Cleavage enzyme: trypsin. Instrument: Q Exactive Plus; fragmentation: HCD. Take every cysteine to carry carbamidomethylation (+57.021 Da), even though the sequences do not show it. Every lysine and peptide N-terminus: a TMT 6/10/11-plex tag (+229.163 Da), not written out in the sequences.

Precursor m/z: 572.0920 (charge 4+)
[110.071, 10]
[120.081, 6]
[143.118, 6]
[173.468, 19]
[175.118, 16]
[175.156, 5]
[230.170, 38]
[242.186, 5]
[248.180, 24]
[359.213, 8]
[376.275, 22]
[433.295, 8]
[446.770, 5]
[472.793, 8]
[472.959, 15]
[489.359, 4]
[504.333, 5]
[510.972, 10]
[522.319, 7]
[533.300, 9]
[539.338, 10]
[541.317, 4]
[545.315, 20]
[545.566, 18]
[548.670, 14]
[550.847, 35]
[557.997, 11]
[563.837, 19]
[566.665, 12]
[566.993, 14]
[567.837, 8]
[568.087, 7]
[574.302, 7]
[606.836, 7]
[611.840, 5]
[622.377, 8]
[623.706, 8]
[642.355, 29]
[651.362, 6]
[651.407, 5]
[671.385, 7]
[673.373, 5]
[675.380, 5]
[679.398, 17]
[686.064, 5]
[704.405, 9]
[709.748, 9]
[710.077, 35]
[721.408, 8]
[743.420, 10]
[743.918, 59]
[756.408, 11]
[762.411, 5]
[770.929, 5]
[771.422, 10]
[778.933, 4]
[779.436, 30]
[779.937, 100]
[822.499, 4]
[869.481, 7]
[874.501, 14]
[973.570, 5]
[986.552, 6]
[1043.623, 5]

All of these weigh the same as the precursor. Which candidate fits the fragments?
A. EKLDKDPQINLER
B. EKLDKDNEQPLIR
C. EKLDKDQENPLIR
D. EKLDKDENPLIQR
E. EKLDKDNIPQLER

Candidate E.

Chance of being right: 0.98
Fragment annotation:
mz,ion
175.12,y1
642.36,y5
869.48,y7
671.39,y9^2+
359.21,b1
472.79,b4^2+
472.96,b6^3+
510.97,b7^3+
822.50,b8^2+
548.67,b8^3+
623.71,b10^3+
567.84,p-17^4+
230.17,intact tag
568.09,p-17^4+ isotope